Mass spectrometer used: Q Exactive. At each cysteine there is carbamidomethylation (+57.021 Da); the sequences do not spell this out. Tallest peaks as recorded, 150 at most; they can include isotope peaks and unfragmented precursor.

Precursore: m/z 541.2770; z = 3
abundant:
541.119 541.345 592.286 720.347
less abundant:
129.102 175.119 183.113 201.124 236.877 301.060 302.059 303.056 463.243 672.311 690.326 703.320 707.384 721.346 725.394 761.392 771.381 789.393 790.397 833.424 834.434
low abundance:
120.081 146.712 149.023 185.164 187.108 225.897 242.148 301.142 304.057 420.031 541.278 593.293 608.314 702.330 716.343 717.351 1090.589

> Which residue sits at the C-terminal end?
Arginine, symbol R.

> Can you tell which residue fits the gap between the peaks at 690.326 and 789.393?
The gap equals 99.067 and corresponds to valine (V), which has a residue mass of 99.068.

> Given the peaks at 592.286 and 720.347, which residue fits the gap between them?
Difference 128.061, in line with glutamine (Q) (residue mass 128.059).

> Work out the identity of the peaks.
175.12 y1 | 463.24 y3 | 592.29 y4 | 720.35 y5 | 833.42 y6 | 690.33 b6 | 789.39 b7 | 702.33 y5-18 | 703.32 y5-17 | 672.31 b6-18 | 725.39 b7-64 | 771.38 b7-18 | 201.12 a2 | 761.39 a7 | 541.28 parent^3 | 242.15 internal IQ | 593.29 y4+i | 721.35 y5+i | 790.40 b7+i | 834.43 y6+i

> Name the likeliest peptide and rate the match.
EVM[+15.9949]RTGVIQECKR, 0.99

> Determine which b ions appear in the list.
b6 and b7.

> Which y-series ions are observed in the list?
y1, y3, y4, y5 and y6.